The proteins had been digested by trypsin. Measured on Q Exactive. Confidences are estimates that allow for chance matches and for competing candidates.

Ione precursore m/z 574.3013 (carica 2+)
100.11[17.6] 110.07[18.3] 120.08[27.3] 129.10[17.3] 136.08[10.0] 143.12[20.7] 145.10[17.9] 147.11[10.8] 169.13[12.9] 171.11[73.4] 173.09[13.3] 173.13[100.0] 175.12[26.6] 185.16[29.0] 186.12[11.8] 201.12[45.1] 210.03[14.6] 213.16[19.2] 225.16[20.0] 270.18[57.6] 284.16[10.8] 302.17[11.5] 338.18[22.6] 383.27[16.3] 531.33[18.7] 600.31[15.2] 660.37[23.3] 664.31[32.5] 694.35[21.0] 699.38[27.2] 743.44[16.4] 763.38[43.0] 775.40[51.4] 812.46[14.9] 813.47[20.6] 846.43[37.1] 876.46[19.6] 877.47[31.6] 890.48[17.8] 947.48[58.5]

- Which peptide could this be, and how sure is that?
  SLTADETAALR
Estimated probability: 0.99

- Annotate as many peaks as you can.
  173.13 a2, 175.12 y1, 201.12 b2, 284.16 b3-H2O, 302.17 b3, 531.33 y5, 660.37 y6, 775.40 y7, 846.43 y8, 947.48 y9

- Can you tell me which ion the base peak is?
  It is a2 at m/z 173.13: the first 2 residues (SL), charge 1+, minus CO.

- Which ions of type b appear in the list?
  b2 and b3.

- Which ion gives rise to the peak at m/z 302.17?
  mz=302.17; ion=b3; description=the first 3 residues (SLT), charge 1+

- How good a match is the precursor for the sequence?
  The calculated m/z is 574.3013, so the error is 0.0 ppm.